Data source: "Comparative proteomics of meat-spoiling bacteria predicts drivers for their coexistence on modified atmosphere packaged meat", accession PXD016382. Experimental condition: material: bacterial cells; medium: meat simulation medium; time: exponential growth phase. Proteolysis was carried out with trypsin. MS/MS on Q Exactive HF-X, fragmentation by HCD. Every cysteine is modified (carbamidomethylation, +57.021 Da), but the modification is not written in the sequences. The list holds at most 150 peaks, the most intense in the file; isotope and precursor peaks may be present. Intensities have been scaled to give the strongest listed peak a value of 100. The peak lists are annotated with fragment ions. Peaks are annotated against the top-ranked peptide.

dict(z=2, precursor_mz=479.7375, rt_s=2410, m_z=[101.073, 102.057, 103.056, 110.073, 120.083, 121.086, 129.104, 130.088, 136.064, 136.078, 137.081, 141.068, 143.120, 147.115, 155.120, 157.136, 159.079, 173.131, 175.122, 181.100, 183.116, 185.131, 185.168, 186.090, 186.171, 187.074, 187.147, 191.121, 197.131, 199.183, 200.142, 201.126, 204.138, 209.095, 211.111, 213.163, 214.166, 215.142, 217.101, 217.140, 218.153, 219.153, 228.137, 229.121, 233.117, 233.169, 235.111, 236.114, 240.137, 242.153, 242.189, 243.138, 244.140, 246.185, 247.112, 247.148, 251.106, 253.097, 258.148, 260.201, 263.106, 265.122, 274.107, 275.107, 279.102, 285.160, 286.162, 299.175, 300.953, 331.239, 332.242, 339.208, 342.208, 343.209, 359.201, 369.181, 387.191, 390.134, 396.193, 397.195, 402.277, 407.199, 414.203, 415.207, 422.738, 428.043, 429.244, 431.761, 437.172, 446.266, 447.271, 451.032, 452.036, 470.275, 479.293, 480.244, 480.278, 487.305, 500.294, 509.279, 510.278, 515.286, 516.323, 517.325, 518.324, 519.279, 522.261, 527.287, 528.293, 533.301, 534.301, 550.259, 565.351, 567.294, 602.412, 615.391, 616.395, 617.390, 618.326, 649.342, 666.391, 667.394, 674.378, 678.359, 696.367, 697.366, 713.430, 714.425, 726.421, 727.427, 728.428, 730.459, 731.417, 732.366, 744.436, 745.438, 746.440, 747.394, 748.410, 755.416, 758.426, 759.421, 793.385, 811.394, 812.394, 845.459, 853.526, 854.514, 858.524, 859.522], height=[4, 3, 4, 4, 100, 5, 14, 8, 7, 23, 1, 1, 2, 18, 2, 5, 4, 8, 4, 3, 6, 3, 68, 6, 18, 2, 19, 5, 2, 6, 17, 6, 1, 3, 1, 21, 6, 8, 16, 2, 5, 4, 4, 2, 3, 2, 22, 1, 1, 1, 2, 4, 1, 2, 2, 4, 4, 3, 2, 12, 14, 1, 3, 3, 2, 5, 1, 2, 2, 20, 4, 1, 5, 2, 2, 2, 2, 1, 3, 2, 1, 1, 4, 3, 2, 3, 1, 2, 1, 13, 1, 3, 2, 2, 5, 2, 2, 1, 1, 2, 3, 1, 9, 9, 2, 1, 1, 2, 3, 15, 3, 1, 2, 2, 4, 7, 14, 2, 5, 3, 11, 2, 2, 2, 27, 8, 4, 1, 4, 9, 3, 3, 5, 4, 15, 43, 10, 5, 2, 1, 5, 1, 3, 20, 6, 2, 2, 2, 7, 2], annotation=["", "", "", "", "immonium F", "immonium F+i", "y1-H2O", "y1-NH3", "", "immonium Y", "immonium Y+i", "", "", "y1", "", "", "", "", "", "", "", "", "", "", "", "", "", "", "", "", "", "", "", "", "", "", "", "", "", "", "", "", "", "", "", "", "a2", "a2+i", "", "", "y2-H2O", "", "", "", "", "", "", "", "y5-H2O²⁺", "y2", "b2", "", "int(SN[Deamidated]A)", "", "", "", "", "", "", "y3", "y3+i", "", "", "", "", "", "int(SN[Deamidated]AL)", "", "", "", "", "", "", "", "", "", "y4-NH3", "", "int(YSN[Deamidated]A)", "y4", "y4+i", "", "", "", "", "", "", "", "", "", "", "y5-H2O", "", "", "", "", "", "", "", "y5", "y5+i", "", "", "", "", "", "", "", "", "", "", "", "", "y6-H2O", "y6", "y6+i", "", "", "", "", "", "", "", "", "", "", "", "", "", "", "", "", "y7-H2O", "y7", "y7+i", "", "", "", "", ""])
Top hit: FDYSN[Deamidated]ALK, probability 0.99
Mods: deamidation on N5
Precursor error: +16.8 ppm
Intensity explained: 37%
Bond coverage: 7 of 7
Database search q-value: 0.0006
From protein: Glucose-6-phosphate isomerase (pgi, A0A1D2LA04)
Protein positions: 6-13
Measured neutral mass: 957.460 Da